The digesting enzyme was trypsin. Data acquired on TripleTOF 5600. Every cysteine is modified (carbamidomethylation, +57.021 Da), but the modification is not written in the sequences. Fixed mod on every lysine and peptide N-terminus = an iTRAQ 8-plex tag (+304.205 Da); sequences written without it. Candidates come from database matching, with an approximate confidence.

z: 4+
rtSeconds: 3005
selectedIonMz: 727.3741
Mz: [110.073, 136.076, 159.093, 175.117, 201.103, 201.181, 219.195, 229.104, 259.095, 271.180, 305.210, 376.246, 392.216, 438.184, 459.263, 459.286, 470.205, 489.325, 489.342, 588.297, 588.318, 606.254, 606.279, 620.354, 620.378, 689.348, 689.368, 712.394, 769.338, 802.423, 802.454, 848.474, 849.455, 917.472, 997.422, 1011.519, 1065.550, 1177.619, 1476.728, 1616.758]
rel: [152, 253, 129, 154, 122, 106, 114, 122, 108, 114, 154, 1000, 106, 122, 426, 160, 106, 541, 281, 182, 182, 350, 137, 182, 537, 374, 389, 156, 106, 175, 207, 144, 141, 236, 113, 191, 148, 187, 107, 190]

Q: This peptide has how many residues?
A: A total of 23 residues.

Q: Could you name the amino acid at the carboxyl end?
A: Arginine [R].

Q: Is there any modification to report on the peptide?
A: No modifications to list.

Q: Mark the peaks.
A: 110.073: imm. H | 136.076: imm. Y | 175.117: y1 | 271.180: y2-NH3 | 305.210: cleaved tag | 376.246: b1 | 459.263: y4 | 489.342: b2 | 588.318: y5 | 620.378: b3 | 689.348: y6 | 802.454: y7 | 848.474: b5 | 917.472: y8 | 1011.519: b6 | 1177.619: y10 | 1616.758: b12

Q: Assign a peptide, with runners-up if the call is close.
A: AIMPMYPANHADIIFDITEGNLR, probability 99%

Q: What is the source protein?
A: Fibulin-1 (FBLN1, A0ABI7Y0U6), residues 622 to 644.

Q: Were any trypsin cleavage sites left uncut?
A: None were missed.

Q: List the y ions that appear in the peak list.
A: y1, y4, y5, y6, y7, y8 and y10.

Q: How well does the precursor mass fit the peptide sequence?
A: The calculated m/z is 727.3766, so the error is -3.4 ppm.